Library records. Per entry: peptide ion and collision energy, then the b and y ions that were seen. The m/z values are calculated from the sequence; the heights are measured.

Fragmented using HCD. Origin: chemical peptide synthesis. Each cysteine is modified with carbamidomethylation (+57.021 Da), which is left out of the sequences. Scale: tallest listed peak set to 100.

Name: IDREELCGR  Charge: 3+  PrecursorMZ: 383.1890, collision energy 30
517.738 (int. 100) "y8++"
392.171 (int. 30) "y3"
460.224 (int. 27) "y7++"
643.305 (int. 20) "b5"
175.119 (int. 13) "y1"
505.255 (int. 12) "y4"
232.140 (int. 9) "y2"
763.340 (int. 7) "y6"
634.298 (int. 4) "y5"
514.262 (int. 2) "b4"
196.589 (int. 1) "y3++"
322.156 (int. 1) "b5++"

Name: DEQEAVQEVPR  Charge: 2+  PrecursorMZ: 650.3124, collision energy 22
272.172 (int. 100) "y2"
628.341 (int. 81) "y5"
727.410 (int. 51) "y6"
798.447 (int. 49) "y7"
528.278 (int. 40) "y9++"
573.215 (int. 40) "b5"
672.284 (int. 40) "b6"
927.489 (int. 39) "y8"
1028.453 (int. 32) "b9"
502.178 (int. 27) "b4"
371.240 (int. 24) "y3"
373.135 (int. 24) "b3"
500.283 (int. 24) "y4"
929.385 (int. 18) "b8"
245.077 (int. 16) "b2"
1055.548 (int. 9) "y9"
800.342 (int. 6) "b7"
175.119 (int. 3) "y1"
592.799 (int. 2) "y10++"

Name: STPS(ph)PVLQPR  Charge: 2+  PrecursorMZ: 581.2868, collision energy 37
709.436 (int. 100) "y6"
513.314 (int. 64) "y4"
272.172 (int. 31) "y2"
612.383 (int. 31) "y5"
400.230 (int. 25) "y3"
175.119 (int. 22) "y1"
487.247 (int. 13) "y8++"
355.221 (int. 11) "y6++"
189.087 (int. 7) "b2"
973.487 (int. 3) "y8"